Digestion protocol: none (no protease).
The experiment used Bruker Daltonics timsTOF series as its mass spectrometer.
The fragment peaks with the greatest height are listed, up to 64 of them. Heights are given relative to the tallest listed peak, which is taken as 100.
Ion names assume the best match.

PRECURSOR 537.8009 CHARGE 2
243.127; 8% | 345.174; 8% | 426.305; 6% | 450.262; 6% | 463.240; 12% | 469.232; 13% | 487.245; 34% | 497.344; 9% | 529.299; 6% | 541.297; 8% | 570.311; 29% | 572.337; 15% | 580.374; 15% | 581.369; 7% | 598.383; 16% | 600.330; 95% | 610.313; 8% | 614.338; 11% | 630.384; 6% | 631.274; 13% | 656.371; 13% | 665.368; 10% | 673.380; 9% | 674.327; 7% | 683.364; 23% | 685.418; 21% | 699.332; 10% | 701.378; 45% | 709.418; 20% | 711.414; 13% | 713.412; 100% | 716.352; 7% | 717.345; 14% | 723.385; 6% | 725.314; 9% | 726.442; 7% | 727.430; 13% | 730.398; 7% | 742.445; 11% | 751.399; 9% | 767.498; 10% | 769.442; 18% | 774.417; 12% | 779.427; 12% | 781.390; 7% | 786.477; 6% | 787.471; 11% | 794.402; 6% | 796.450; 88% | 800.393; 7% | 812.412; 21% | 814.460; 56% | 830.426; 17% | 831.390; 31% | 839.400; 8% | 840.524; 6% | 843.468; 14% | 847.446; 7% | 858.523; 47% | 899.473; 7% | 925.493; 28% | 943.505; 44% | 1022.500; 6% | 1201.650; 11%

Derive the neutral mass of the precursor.
Computed: 1073.587 Da. Method: (m/z − 1.00728) × 2.

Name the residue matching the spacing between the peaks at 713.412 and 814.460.
Gap: 101.048 | Match: threonine (T) | Residue mass: 101.048

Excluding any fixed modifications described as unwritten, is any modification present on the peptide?
No, there is none to report.

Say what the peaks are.
- 243.127: y2-H2O
- 426.305: internal-KAIL
- 469.232: b5-H2O
- 487.245: b5
- 572.337: a6
- 600.330: b6
- 685.418: a7
- 713.412: b7
- 796.450: b8-H2O
- 814.460: b8
- 858.523: y8
- 925.493: b9-H2O
- 943.505: b9

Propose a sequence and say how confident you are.
SEAKAILTEL - high

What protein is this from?
Protein WWC2 (WWC2, Q6AWC2), residues 216 to 225.

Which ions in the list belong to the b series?
b5, b6, b7, b8 and b9.